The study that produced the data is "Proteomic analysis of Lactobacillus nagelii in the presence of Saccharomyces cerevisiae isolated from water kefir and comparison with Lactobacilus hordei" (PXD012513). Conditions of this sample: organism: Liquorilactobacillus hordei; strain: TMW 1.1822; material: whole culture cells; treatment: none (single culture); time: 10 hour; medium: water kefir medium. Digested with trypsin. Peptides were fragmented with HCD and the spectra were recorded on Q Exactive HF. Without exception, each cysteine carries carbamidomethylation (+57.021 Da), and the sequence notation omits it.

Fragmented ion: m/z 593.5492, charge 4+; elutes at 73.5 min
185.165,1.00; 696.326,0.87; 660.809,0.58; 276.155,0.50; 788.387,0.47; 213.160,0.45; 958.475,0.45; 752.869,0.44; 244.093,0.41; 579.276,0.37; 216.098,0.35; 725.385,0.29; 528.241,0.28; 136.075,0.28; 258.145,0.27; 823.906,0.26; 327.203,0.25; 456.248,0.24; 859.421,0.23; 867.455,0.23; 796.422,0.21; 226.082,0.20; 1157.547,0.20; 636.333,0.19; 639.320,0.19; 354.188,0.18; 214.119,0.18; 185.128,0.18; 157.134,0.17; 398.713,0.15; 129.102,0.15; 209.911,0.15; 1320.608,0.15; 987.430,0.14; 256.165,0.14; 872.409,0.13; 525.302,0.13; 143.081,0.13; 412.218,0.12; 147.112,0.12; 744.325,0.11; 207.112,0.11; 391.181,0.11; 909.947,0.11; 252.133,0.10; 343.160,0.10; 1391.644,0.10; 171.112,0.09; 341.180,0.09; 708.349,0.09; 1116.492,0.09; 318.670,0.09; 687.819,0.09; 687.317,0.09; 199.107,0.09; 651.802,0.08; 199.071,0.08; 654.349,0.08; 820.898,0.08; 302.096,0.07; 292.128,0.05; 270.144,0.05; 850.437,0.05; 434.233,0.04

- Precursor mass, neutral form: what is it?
  The calculation (m/z − 1.00728) × 4 returns 2370.168 Da.

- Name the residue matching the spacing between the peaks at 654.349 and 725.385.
  For a gap of 71.036, the match is alanine (A), with residue mass 71.037.

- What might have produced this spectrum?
  IVNEPTAAALAYGLDKTDHDEK
Est. probability: 0.99

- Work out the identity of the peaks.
  129.102 y1-18, 136.075 imm Y, 143.081 int. AA, 147.112 y1, 157.134 int. AL-28, 171.112 int. GL, 185.128 int. AL, 185.165 a2, 199.107 int. PT, 213.160 b2, 214.119 int. VN, 216.098 int. NE-28, 226.082 int. NE-18, 244.093 int. NE, 252.133 int. PTA-18, 256.165 int. AAL, 258.145 y2-18, 270.144 int. PTA, 276.155 y2, 292.128 int. AYG, 327.203 b3, 341.180 int. PTAA, 343.160 int. VNE, 391.181 y3, 412.218 int. PTAAA, 456.248 b4, 525.302 int. PTAAAL, 528.241 y4, 579.276 y10(2+), 636.333 b6-18, 639.320 y18(3+), 651.802 y11-18(2+), 654.349 b6, 660.809 y11(2+), 687.317 y12-18(2+), 687.819 y12-17(2+), 696.326 y12(2+), 708.349 b7-17, 725.385 b7, 744.325 y6, 752.869 y13(2+), 788.387 y14(2+), 796.422 b8, 823.906 y15(2+), 850.437 b9-17, 859.421 y16(2+), 867.455 b9, 872.409 y7, 909.947 y17(2+), 958.475 y18(2+), 987.430 y8, 1157.547 y10, 1320.608 y11, 1391.644 y12

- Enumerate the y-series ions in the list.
  y1, y2, y3, y4, y6, y7, y8, y10, y11, y12, y13, y14, y15, y16, y17 and y18.

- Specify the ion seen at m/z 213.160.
  The m/z 213.160 peak is b2, meaning the first 2 residues (IV), charge 1+.

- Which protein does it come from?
  Chaperone protein DnaK (dnaK, A0A3Q8CM07, Liquorilactobacillus hordei), residues 143 to 164.